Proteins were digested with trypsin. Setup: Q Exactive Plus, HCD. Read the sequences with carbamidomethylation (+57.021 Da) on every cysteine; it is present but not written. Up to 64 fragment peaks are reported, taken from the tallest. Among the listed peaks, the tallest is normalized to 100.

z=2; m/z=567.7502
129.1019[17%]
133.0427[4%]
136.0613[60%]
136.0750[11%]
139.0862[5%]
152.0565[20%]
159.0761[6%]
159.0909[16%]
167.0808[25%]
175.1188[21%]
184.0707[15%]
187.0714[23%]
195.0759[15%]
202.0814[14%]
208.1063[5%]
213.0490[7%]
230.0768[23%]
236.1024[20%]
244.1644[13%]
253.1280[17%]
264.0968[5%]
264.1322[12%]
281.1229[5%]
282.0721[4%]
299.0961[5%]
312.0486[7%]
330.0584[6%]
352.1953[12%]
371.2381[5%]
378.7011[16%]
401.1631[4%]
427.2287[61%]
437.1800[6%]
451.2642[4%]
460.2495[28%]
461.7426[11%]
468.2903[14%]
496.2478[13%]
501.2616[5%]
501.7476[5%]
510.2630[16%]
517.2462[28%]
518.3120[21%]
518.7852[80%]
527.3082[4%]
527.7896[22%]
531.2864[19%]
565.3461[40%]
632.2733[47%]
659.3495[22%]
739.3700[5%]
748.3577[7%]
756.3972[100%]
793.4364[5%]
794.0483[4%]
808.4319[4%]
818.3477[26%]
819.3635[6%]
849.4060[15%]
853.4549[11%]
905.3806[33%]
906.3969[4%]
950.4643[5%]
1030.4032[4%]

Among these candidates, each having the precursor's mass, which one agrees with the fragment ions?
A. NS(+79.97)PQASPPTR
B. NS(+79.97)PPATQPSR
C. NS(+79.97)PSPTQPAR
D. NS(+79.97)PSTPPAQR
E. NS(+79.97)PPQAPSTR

Option: E; peptide: NS(+79.97)PPQAPSTR. Match counts for b and y ions: 5 for A, 6 for B, 5 for C, 5 for D and 8 for E.

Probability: 99%
Fragment assignments: 175.1188 [y1], 184.0707 [b2-H3PO4], 281.1229 [b3-H3PO4], 378.7011 [y7++], 427.2287 [y8++], 460.2495 [y4], 461.7426 [y9-H3PO4++], 531.2864 [y5], 659.3495 [y6], 739.3700 [y7-NH3], 756.3972 [y7], 853.4549 [y8]
Probably co-isolated: NDSWDNNNR [z=2] - 230.0768 [b2], 517.2462 [y4], 632.2733 [y5], 818.3477 [y6], 905.3806 [y7]